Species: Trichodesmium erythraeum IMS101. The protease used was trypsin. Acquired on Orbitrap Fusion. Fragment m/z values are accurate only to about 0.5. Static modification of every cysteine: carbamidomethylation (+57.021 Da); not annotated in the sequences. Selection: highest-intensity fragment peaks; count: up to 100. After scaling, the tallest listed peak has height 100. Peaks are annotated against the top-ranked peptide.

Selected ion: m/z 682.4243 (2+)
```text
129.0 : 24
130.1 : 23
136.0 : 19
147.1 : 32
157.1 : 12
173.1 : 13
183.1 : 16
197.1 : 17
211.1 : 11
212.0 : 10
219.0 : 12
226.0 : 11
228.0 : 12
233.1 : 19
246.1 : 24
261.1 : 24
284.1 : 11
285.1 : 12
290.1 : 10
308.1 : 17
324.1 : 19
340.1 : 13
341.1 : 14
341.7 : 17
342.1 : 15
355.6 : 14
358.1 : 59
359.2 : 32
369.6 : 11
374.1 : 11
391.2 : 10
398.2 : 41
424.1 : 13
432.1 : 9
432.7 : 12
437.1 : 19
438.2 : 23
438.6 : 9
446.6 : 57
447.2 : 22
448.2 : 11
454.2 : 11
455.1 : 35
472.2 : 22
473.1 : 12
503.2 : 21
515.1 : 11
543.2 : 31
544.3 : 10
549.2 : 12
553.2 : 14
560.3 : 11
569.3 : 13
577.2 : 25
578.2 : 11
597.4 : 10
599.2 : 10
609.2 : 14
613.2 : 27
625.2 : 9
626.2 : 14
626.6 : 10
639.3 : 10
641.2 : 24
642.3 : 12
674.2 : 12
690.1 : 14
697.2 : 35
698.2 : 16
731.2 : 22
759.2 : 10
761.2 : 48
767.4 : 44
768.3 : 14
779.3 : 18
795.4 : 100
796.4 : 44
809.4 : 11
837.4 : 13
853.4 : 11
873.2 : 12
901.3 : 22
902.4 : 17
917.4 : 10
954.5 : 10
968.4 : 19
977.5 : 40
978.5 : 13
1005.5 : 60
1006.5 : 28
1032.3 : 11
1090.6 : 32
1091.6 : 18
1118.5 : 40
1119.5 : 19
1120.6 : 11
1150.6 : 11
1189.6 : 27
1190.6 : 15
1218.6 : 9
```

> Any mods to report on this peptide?
No, nothing to report.

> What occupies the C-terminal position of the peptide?
K, that is, lysine.

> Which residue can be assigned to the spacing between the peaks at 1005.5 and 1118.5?
The match is leucine or isoleucine (L/I): gap 113.0, residue mass 113.1.

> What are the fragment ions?
147.1 y1+ +K, 246.1 y2+ +V, 472.2 y4+ +IL, 569.3 y5+ +P, 954.5 y9+, 1150.6 y11+ +PV, 795.4 b8+, 398.2 b8++, 446.6 b9++ +P, 1005.5 b10+ +I, 1118.5 b11+ +L, 129.0 y1-H2O+, 228.0 y2-H2O+, 197.1 b2-NH3+, 341.7 y6++ or b7++, 1006.5 b10+ isotope, 1119.5 b11+ isotope

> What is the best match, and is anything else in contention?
{"GRPVSANLPILVK": "99%"}

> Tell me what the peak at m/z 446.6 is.
Peak m/z 446.6 -> b9++: the first 9 residues (GRPVSANLP), charge 2+.

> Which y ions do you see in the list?
y1, y2, y4, y5, y9 and y11.

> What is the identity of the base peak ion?
Peak at m/z 795.4, assigned b8+: the first 8 residues (GRPVSANL), charge 1+.

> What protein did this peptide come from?
Ferredoxin thioredoxin reductase, alpha chain (Tery_1949, Q113X2), residues 44 to 56.